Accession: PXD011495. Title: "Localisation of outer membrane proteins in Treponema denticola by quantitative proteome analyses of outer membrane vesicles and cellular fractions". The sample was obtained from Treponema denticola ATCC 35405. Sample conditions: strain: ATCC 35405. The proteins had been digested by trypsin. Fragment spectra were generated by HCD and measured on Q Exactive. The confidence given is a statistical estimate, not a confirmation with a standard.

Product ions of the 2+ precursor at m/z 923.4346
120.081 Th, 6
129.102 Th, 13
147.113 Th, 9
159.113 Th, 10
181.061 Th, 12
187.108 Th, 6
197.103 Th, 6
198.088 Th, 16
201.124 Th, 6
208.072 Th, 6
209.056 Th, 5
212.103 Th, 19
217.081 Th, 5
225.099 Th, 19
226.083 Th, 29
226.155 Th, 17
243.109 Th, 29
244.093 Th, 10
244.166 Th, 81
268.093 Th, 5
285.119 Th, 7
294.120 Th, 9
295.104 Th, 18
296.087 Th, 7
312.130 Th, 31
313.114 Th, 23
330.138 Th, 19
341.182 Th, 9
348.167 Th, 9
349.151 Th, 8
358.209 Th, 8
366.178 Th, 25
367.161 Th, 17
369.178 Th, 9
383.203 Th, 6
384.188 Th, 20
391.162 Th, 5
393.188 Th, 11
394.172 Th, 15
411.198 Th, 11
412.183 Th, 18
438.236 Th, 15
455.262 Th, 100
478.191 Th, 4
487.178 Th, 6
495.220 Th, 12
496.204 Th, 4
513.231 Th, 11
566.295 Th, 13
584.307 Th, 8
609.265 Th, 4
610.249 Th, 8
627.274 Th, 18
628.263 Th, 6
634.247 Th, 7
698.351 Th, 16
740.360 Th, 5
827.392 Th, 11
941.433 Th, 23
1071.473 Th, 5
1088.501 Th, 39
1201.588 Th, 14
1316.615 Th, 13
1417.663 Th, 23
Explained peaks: 147.113 is y1 +K | 244.166 is y2 +P | 358.209 is y3 +N | 455.262 is y4 +P | 584.307 is y5 +E | 698.351 is y6 +N | 827.392 is y7 +E | 941.433 is y8 +N | 1088.501 is y9 +F | 1201.588 is y10 +I | 1316.615 is y11 +D | 1417.663 is y12 +T | 243.109 is b2 +QN | 330.138 is b3 +S | 129.102 is y1-H2O | 226.155 is y2-H2O | 341.182 is y3-NH3 | 438.236 is y4-NH3 | 566.295 is y5-H2O | 1071.473 is y9-NH3 | 225.099 is b2-H2O | 226.083 is b2-NH3 | 312.130 is b3-H2O | 313.114 is b3-NH3 | 411.198 is b4-H2O | 412.183 is b4-NH3 | 513.231 is b5-NH3 | 627.274 is b6-H2O | 628.263 is b6-NH3 | 740.360 is b7-H2O | 159.113 is internal-SV-CO | 187.108 is internal-SV | 201.124 is internal-VT | 212.103 is internal-PN | 217.081 is internal-TD | 244.093 is internal-NE | 391.162 is internal-FNE | 487.178 is internal-NENE | 120.081 is F immonium
Best hit: QNSVTDIFNENEPNPK (0.99)
Modified residues: none | Chemical formula: C78H120N22O30 | Calculated monoisotopic mass: 1844.8541 Da | Precursor mass error: +0.3 ppm | Matched intensity: 74% | Backbone bonds with an ion: 14 of 15 | Protein's organism: Treponema denticola | Neutral mass: 1844.855 Da | Residues the ladder does not order: Q1-N2